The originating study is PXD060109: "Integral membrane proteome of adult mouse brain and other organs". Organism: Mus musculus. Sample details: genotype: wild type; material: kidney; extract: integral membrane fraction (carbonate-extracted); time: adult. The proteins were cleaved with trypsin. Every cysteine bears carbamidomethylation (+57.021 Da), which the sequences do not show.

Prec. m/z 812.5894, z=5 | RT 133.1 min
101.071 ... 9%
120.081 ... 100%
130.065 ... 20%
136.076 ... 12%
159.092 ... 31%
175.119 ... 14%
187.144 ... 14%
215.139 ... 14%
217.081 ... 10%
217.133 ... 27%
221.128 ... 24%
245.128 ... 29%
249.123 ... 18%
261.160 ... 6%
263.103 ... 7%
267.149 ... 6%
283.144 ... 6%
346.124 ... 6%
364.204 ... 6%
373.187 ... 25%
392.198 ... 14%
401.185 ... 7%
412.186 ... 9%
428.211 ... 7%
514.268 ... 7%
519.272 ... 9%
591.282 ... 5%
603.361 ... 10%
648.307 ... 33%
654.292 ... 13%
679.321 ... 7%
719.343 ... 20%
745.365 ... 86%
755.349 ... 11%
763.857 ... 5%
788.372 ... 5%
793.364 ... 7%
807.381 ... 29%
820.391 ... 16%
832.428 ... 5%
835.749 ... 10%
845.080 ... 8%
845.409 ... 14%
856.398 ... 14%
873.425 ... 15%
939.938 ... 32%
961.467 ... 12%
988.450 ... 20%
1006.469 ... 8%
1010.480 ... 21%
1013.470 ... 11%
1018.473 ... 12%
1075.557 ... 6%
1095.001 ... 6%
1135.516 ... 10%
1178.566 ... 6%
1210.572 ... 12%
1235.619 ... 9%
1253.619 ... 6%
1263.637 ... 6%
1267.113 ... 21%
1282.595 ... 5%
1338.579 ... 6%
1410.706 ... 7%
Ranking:
1) LFVTHGGMNSVM[+15.9949]EAVHHGVPM[+15.9949]VGIPFFFDQPENMVR, 0.40
2) LFVTHGGM[+15.9949]NSVMEAVHHGVPM[+15.9949]VGIPFFFDQPENMVR, 0.30
3) LFVTHGGM[+15.9949]NSVM[+15.9949]EAVHHGVPMVGIPFFFDQPENMVR, 0.20
Protein: UDP-glucuronosyltransferase 3A2 (Ugt3a2, Q8JZZ0)
Taxon: Mus musculus
Observed mass: 4057.911 Da
Identified fragments for the leading candidate: imm. Q at 101.071; imm. F at 120.081; y1 at 175.119; int PF-28 at 217.133; int PF at 245.128; b2 at 261.160; int FD at 263.103; y6(2+) at 373.187; int PFF at 392.198; int GVPM[+15.9949] at 401.185; y7-18(2+) at 428.211; int PM[+15.9949]VGI at 514.268; y4 at 519.272; y5 at 648.307; int PFFFD at 654.292; y6 at 745.365; b21(3+) at 755.349; y12(2+) at 763.857; b22(3+) at 788.372; b23(3+) at 807.381; y13(2+) at 820.391; b24(3+) at 845.080; b24(3+) iso1 at 845.409; y7-17 at 856.398; y7 at 873.425; y8 at 988.450; b19(2+) at 1010.480; y9 at 1135.516; b23(2+) at 1210.572; b24(2+) at 1267.113; y10 at 1282.595